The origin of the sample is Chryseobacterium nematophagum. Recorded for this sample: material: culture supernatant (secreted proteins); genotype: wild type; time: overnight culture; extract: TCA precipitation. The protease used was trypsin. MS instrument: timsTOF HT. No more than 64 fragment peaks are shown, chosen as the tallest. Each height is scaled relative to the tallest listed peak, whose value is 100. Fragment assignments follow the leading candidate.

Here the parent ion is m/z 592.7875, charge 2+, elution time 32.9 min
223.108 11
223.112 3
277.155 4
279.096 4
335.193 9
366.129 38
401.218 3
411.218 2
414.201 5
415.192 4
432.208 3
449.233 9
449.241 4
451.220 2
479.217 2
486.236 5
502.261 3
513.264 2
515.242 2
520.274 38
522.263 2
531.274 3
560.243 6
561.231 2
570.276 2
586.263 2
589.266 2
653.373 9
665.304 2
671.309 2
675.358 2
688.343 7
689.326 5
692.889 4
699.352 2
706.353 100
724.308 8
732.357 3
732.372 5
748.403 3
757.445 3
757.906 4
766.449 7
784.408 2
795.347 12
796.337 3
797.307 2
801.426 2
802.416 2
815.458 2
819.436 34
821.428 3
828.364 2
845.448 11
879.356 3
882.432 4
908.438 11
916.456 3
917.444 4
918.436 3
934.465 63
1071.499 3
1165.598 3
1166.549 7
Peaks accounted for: 401.218 -> y3 | 724.308 -> y5 | 795.347 -> y6 | 908.438 -> y7 | 1071.499 -> y8 | 277.155 -> b2
Candidate: IYLAYC[Carbamidomethyl]PER (high)
Mods: carbamidomethylation on C6 | Precursor mass error: -7.7 ppm | Intensity explained: 8% | Bonds covered: 5 of 8 | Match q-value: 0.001 | Precursor neutral mass: 1183.560 Da